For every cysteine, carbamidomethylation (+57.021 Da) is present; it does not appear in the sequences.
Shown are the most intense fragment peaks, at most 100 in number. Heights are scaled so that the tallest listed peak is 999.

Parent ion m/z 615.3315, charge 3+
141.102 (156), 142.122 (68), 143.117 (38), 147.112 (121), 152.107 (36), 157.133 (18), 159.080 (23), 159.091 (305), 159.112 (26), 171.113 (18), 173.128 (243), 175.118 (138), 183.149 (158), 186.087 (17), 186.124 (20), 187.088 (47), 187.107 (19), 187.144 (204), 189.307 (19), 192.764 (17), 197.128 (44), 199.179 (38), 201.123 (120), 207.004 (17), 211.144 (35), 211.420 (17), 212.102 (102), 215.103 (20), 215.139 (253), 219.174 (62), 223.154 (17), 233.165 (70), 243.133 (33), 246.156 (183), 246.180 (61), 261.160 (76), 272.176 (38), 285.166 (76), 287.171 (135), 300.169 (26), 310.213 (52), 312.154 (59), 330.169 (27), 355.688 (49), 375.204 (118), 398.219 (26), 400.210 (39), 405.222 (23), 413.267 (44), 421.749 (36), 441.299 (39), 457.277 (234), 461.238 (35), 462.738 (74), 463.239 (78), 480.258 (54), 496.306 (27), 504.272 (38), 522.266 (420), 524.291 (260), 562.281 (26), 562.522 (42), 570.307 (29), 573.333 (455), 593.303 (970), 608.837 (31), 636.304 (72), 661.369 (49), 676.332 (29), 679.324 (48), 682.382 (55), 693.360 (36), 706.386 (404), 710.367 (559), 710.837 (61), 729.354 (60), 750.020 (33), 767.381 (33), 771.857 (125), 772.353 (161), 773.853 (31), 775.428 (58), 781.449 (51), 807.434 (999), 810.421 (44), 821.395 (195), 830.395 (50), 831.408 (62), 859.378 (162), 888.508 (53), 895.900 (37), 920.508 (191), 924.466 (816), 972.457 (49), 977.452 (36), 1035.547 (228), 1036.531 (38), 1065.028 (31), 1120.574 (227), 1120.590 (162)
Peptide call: QRPAAWVDLTIAFEAR (prob. 99%)
Molecular formula: C84H130N24O23
Calculated monoisotopic mass: 1842.9741 Da
Precursor mass error: -0.8 ppm
Matched intensity: 56%
Cleavages seen: 11 of 15
Protein: Heat shock 70 kDa protein 12B (HSPA12B, Q96MM6)
Species: Homo sapiens
Neutral mass: 1842.973 Da
Residues whose order the peaks leave open: Q1-R2, P3-A5, F13-E14
Fragment annotation:
m/z 807.43: y7
m/z 593.30: y5
m/z 924.47: b8
m/z 710.37: b6
m/z 522.27: y4
m/z 706.39: y6
m/z 159.09: immonium W
m/z 524.29: b5
m/z 215.14: internal-LT
m/z 1035.55: y9
m/z 187.14: internal-LT-CO
m/z 920.51: y8
m/z 246.16: y2
m/z 1120.59: b10-H2O
m/z 175.12: y1
m/z 463.24: b8++ isotope
m/z 285.17: b2
m/z 462.74: b8++
m/z 355.69: b6++
m/z 197.13: internal-LT-H2O
m/z 461.24: internal-IAFE
m/z 405.22: b7++
m/z 215.10: internal-VD
m/z 187.11: internal-VD-CO

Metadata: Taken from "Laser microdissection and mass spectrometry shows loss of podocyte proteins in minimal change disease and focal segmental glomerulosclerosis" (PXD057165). Sample source (organism): Homo sapiens. Conditions of this sample: material: kidney glomeruli (laser-microdissected, FFPE biopsy); clinical group: membranous nephropathy. The peptides come from proteins digested with trypsin. The instrument was Q Exactive.